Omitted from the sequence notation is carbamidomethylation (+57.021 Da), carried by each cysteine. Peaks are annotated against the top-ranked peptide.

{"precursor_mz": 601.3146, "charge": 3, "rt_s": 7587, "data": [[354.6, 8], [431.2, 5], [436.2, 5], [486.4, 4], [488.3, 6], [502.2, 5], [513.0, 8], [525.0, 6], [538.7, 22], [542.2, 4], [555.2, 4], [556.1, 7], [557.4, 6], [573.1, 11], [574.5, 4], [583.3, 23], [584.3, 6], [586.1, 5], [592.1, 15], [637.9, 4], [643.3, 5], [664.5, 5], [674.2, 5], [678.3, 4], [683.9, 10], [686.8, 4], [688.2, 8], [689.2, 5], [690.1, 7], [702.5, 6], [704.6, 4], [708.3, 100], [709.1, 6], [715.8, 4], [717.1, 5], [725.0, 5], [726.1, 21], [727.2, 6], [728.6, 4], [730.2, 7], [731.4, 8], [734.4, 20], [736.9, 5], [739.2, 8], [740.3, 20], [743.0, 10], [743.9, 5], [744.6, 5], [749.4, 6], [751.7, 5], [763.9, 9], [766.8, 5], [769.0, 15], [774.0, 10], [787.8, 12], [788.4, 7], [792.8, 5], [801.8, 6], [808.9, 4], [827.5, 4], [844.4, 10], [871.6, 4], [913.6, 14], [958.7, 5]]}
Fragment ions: y6 (708.3), y7 (871.6), b5 (674.2), b6 (731.4), b7 (844.4), b13++ (774.0), y13-H2O++ (743.0), b9-H2O++ (538.7)
Best match: LWENMGLSYPELITK[+8.0142]
Confidence: 75%
Alternatives: other 25%
Measured neutral mass: 1800.922 Da

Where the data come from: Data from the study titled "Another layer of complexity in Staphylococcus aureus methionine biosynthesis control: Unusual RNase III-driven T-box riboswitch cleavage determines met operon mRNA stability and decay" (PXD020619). The sample was prepared from Staphylococcus aureus subsp. aureus str. Newman. enzyme=trypsin. Fragmented using CID. Fragments were measured at unit resolution, so match them within 0.5 m/z.